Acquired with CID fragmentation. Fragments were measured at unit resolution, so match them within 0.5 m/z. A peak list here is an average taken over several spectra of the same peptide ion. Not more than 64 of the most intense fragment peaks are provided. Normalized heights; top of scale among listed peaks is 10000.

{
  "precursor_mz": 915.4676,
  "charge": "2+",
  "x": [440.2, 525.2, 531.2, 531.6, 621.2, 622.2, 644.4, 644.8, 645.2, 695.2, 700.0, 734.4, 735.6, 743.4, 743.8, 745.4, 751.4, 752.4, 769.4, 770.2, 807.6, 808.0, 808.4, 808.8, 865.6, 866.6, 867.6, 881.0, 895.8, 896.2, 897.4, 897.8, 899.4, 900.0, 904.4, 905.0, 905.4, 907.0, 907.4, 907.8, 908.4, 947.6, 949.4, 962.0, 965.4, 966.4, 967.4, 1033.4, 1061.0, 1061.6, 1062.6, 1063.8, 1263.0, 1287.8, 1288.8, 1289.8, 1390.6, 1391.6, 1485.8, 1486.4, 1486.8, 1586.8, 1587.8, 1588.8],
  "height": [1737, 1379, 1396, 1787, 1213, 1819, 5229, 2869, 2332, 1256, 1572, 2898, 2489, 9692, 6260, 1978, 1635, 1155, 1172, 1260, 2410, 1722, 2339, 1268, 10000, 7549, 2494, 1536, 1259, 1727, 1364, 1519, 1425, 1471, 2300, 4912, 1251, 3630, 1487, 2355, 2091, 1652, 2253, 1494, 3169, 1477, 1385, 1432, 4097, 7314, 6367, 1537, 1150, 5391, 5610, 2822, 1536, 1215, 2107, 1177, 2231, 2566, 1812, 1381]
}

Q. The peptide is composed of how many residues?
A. Number of residues: 17.

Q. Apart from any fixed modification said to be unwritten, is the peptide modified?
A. None.

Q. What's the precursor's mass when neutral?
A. 1828.921 Da, which is the difference m/z − 1.00728 multiplied by 2.

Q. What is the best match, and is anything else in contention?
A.
- SQEPTPEPVPAQEPVPK	0.99

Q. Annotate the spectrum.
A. 865.6 (y(8)), 1061.6 (y(10)), 531.6 (y(10)++), 1287.8 (y(12)), 644.4 (y(12)++), 695.2 (y(13)++), 1485.8 (y(14)), 743.4 (y(14)++), 808.0 (y(15)++), 769.4 (b(7)), 965.4 (b(9)), 1390.6 (b(13)), 1586.8 (b(15)), 751.4 (b(7)-H2O), 947.6 (y(9)-NH3 or b(9)-H2O), 966.4 (b(9) iso1), 1391.6 (b(13) iso1), 1587.8 (b(15) iso1)

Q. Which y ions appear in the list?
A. y8, y10, y12, y13, y14 and y15.

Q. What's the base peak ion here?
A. m/z 865.6 is assigned as y(8), that is, the last 8 residues (PAQEPVPK), charge 1+.

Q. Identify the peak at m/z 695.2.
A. m/z 695.2 is labelled y(13)++, which refers to the last 13 residues (TPEPVPAQEPVPK), charge 2+.

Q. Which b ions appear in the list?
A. b7, b9, b13 and b15.